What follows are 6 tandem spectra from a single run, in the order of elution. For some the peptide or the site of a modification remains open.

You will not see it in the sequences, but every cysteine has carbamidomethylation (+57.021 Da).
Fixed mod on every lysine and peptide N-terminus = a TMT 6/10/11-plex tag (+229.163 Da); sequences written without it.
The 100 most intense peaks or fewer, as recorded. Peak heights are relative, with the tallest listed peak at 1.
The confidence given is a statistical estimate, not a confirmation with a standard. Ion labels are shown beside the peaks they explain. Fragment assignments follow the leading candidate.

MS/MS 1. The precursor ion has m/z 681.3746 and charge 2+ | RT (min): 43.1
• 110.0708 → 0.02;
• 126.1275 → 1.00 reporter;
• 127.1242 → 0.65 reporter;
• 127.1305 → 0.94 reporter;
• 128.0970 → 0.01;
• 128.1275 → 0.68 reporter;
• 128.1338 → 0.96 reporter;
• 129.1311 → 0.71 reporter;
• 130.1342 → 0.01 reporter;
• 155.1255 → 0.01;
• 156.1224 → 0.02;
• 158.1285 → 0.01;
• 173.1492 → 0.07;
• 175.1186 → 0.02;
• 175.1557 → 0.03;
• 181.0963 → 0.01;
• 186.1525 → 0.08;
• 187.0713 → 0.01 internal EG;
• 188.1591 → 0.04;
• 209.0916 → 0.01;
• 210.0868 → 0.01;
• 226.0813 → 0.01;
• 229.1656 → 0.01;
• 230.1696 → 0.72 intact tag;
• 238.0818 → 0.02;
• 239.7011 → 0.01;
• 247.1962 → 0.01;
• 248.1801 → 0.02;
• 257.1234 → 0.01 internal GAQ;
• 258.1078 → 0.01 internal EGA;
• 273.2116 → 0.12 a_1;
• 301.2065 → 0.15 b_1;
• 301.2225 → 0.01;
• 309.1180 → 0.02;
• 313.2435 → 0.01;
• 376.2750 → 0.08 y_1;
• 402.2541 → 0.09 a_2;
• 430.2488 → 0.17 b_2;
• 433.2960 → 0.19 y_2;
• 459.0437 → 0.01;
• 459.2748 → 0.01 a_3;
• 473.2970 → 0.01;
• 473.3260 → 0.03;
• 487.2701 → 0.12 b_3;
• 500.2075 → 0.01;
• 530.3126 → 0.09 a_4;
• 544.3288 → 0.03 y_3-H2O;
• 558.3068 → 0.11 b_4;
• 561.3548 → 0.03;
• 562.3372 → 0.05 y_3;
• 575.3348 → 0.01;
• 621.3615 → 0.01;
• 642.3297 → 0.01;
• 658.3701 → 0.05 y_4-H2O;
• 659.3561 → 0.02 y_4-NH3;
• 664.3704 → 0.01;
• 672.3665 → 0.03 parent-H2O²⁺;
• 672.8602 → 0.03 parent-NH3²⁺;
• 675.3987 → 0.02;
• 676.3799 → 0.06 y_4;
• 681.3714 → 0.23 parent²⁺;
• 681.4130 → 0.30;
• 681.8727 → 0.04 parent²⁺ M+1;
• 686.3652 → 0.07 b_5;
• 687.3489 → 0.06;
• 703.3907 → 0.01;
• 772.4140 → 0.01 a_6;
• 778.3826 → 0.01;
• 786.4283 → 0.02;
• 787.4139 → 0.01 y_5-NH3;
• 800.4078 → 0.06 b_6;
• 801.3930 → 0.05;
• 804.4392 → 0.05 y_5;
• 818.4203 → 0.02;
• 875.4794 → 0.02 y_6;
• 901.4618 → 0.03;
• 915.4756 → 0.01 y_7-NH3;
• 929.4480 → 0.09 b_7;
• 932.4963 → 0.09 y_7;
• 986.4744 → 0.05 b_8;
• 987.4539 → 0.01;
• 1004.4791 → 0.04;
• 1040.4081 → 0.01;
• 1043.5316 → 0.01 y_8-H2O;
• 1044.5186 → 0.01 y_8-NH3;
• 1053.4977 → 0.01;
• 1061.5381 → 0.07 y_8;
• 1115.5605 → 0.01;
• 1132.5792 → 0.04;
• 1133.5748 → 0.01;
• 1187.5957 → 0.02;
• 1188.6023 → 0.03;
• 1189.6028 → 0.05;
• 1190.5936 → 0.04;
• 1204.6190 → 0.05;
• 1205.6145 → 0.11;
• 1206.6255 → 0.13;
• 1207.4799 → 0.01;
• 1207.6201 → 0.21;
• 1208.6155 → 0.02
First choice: AEGAQNQ[+0.9840]GK
Confidence in the match: more likely than not, 65%
Competing matches: AEGAQN[+0.9840]QGK (less likely, 25%); AEGAQ[+0.9840]NQGK (less likely, 10%)
The fragments leave the site open.

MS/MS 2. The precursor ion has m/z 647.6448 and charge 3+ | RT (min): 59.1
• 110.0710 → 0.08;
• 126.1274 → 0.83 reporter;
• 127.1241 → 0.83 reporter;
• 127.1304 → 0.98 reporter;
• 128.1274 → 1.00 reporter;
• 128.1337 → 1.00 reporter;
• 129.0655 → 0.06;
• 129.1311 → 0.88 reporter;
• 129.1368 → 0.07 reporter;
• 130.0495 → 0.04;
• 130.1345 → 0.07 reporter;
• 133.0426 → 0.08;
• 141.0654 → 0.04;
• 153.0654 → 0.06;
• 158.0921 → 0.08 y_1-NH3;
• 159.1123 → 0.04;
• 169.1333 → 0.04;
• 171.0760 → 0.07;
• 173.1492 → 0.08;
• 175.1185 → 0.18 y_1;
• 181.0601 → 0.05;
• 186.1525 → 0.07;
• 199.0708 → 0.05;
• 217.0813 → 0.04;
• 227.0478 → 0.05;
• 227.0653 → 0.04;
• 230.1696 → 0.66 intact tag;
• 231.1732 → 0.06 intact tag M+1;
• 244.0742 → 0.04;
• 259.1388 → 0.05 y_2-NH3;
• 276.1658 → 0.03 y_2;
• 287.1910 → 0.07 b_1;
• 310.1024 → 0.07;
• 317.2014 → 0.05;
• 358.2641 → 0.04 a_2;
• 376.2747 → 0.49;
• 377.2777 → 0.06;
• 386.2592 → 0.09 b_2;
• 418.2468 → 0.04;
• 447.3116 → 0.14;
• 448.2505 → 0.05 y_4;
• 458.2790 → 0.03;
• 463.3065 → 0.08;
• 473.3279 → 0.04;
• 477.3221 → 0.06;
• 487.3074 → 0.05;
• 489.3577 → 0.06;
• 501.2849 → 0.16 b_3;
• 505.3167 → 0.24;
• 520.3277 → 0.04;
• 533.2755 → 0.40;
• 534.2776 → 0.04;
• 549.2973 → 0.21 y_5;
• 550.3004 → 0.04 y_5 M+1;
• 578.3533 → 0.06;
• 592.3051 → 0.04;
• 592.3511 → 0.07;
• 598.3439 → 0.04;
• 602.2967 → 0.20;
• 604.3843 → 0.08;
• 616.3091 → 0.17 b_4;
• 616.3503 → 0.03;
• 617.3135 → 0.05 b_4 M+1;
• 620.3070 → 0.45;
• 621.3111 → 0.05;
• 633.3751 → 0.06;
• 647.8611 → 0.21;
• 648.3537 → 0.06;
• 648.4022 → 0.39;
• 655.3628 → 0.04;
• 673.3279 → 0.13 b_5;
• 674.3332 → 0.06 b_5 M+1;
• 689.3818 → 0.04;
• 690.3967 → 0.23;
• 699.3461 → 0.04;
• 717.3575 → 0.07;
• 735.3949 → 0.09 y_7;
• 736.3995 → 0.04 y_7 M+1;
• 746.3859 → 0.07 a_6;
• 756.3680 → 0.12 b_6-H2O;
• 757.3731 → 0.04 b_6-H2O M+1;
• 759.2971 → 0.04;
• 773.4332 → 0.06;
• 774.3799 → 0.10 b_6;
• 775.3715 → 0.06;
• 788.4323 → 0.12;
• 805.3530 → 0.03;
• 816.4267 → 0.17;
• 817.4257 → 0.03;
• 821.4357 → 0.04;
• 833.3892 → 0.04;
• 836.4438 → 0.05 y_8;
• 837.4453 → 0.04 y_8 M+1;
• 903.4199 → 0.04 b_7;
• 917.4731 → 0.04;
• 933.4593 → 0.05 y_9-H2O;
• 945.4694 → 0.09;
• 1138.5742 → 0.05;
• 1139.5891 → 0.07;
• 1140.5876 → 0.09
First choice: GVDDGTESDTSVTATTR
Confidence in the match: almost certain, 99%

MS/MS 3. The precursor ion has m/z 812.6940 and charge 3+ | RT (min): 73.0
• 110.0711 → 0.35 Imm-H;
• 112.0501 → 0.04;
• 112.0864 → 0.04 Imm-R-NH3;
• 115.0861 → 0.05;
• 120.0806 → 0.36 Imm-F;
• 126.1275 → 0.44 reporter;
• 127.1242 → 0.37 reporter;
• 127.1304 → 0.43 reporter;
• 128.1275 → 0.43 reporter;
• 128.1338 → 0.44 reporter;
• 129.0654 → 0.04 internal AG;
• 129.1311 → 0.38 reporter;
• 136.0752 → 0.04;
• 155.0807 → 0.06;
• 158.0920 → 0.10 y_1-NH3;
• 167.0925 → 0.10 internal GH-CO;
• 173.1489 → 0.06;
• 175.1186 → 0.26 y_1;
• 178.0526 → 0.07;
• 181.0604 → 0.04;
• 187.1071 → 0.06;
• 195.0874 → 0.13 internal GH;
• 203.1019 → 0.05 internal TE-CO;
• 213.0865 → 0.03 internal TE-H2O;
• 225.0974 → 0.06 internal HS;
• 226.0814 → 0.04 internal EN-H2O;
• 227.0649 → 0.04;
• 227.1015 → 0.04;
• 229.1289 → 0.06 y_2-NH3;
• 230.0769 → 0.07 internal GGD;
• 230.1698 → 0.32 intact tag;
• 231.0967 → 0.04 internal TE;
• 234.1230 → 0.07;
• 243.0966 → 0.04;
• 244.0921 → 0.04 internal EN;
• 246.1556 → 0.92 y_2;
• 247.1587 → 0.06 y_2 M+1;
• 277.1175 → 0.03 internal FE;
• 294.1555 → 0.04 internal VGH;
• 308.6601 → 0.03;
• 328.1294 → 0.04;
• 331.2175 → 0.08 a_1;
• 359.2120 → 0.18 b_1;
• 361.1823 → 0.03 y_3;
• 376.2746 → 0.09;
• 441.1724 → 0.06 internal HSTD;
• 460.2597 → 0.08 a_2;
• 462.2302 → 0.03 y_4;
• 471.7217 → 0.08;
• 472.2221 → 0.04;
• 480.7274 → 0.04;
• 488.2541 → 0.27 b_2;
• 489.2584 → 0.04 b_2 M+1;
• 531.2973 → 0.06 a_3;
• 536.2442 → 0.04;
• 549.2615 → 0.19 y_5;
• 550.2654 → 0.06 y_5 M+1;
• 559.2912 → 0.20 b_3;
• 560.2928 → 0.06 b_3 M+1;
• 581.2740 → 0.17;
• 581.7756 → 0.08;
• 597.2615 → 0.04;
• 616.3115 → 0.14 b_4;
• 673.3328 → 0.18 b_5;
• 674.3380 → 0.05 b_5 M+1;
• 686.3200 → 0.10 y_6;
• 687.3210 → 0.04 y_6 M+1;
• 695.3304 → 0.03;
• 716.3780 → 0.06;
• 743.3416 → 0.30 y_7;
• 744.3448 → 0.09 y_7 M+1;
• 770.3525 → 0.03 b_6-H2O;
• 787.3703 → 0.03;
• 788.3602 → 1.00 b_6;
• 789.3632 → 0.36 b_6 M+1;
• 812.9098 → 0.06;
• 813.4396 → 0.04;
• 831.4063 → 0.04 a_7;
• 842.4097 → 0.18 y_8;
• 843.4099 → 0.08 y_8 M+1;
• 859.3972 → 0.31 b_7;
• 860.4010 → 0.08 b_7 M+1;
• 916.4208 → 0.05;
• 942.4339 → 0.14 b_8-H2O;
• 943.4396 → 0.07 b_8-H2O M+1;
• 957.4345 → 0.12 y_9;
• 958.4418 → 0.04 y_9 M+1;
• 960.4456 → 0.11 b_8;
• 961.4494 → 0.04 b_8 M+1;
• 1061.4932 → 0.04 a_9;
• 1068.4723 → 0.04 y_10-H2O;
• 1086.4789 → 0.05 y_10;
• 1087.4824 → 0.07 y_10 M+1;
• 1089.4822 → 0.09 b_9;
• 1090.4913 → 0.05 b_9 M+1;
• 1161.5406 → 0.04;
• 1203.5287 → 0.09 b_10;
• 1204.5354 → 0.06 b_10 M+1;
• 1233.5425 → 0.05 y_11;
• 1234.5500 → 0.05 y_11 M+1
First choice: EQ[+0.9840]AGGDATENFEDVGHSTDAR
Confidence in the match: almost certain, 99%

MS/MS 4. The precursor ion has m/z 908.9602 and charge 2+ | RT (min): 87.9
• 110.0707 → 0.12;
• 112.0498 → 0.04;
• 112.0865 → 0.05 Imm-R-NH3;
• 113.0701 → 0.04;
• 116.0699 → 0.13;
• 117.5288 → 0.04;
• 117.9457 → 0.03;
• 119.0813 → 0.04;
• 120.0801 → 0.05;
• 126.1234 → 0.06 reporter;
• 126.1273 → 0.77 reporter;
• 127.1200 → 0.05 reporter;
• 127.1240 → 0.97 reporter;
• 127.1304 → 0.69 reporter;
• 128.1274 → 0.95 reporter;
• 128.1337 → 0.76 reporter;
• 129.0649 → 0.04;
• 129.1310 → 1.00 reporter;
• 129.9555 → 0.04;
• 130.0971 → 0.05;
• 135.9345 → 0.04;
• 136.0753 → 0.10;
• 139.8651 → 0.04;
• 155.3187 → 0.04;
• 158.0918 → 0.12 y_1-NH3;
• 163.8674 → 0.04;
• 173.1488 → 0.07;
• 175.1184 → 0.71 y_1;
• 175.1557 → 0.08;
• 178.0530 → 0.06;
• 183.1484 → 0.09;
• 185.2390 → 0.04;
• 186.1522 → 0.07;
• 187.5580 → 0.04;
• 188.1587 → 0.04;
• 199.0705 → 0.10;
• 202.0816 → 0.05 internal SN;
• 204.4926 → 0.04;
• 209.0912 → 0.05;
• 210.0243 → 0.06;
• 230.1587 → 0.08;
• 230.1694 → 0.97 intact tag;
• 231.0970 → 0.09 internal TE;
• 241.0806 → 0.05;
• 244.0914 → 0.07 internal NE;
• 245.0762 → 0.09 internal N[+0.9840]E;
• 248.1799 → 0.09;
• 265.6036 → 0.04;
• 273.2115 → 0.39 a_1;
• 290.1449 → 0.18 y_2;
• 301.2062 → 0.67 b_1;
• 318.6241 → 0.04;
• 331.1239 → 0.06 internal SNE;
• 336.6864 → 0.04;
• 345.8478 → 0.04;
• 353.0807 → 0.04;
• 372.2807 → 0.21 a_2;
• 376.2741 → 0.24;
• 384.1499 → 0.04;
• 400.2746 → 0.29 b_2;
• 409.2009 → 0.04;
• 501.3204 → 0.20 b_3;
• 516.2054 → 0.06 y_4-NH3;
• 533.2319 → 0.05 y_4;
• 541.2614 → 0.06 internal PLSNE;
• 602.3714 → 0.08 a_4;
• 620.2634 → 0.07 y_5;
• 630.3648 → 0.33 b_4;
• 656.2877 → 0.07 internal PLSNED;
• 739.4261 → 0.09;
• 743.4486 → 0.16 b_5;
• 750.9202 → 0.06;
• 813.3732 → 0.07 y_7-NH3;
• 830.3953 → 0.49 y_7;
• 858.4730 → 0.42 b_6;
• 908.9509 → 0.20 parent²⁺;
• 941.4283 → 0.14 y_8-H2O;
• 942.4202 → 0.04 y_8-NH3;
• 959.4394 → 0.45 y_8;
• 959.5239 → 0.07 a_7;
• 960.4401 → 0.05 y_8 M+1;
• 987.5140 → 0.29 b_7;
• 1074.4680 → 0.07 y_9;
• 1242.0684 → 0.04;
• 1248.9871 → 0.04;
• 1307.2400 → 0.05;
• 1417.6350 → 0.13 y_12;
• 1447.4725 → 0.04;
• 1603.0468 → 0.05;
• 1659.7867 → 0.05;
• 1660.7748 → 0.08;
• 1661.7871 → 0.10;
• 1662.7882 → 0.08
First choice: AVTELN[+0.9840]EPLSNEDR
Confidence in the match: almost certain, 99%

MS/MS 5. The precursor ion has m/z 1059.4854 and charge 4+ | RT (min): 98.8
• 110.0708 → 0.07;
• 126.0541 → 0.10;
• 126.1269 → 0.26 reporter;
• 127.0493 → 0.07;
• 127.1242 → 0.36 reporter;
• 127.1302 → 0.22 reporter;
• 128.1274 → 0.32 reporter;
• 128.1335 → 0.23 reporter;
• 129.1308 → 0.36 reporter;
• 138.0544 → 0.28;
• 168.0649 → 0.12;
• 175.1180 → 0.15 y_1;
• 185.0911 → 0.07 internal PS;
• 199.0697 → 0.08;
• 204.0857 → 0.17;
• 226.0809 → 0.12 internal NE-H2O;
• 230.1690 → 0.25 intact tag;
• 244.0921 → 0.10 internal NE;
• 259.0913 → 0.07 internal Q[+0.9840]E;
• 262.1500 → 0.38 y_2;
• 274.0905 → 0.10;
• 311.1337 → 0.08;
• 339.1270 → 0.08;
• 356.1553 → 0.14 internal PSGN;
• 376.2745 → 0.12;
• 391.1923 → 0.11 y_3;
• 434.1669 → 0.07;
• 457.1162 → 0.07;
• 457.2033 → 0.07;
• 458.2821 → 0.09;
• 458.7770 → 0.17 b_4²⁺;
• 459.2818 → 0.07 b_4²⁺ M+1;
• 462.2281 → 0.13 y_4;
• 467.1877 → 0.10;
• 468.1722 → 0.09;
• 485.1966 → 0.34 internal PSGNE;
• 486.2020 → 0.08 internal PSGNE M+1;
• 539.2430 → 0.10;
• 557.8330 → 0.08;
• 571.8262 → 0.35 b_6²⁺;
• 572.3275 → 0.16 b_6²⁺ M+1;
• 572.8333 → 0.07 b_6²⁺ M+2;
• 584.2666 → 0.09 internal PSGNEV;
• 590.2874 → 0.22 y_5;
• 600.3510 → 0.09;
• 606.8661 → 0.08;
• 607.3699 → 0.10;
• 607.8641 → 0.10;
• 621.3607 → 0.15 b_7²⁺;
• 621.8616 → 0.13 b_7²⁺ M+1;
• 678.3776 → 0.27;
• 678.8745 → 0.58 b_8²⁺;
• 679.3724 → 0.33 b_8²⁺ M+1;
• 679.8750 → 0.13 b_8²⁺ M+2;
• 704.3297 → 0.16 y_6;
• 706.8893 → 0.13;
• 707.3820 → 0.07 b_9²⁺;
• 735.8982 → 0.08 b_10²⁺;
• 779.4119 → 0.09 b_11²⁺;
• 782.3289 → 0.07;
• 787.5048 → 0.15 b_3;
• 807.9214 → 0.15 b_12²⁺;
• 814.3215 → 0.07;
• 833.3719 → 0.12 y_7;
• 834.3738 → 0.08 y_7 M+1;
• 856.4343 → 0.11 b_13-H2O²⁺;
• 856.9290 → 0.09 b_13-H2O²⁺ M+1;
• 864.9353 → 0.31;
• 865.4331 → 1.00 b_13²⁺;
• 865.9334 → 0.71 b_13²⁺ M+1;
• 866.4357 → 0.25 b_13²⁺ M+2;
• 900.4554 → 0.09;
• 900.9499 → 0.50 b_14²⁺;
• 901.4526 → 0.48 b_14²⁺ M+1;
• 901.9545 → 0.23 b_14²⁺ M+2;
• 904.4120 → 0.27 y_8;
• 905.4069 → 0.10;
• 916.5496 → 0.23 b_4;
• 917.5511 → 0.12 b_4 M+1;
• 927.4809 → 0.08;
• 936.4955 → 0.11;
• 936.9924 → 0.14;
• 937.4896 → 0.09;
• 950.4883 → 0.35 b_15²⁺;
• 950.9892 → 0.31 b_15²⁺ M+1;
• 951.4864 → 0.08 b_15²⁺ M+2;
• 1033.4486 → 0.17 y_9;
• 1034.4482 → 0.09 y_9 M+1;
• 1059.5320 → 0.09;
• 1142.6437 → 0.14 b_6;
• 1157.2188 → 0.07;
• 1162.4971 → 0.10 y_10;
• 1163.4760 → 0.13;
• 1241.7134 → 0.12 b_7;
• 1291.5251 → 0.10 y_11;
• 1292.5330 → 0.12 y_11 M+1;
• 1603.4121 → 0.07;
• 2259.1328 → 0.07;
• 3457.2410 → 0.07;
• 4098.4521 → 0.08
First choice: AKQ[+0.9840]EPEVN[+0.9840]GGSGDAVPSGNEVSENMEEEAENQAESR
Confidence in the match: almost certain, 98%

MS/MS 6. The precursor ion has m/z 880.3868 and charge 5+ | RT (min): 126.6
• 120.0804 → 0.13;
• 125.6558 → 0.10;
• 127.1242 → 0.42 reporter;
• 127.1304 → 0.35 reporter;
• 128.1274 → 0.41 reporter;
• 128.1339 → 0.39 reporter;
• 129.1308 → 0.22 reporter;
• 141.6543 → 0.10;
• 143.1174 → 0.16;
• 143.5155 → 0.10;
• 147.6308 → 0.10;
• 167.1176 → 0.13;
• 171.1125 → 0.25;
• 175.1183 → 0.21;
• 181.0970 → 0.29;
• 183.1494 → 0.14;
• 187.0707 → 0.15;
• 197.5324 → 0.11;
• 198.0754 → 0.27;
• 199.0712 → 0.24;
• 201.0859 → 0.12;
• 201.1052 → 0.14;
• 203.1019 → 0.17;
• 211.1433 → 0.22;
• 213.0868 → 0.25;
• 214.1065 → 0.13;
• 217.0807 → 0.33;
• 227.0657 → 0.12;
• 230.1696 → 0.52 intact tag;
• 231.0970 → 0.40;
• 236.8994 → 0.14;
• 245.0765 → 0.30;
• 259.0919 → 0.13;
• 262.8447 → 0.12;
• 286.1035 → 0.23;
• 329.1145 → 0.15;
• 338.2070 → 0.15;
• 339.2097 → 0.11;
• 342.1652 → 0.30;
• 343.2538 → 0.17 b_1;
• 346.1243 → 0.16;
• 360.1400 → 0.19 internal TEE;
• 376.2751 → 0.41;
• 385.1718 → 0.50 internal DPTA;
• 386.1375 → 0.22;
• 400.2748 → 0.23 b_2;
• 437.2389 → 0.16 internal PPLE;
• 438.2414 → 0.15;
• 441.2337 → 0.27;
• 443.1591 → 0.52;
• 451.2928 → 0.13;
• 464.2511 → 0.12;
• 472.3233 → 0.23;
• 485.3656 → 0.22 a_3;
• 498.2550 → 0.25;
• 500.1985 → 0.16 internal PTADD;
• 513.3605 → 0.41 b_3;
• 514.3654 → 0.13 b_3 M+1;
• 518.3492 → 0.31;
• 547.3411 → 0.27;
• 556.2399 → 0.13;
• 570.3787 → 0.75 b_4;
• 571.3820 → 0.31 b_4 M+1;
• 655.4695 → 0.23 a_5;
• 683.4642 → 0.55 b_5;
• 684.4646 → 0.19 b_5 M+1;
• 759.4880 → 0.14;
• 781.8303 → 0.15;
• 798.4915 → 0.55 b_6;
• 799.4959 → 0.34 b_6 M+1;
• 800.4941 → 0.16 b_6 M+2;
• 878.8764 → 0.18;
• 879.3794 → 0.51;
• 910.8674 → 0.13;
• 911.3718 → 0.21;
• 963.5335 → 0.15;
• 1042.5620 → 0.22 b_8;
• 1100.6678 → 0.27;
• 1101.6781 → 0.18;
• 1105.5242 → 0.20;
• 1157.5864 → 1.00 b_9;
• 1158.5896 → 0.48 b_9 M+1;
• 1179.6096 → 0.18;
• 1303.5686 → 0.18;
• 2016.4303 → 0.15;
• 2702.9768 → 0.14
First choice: LGLGIDEDDPTADDTSAAVTEEMPPLEGDDDTSRM[+15.9949]EEVD picked at isotope +2
Confidence in the match: about even, 50%
Competing matches: LGLGIDEDDPTADDTSAAVTEEM[+15.9949]PPLEGDDDTSRMEEVD picked at isotope +2 (less likely, 10%)
The fragments leave the site open.

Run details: Organism of origin: Homo sapiens. Sample conditions: strain: HuCCT1; material: biliary tract cancer cells; extract: whole proteome. Cleaved with trypsin. Measured on Q Exactive.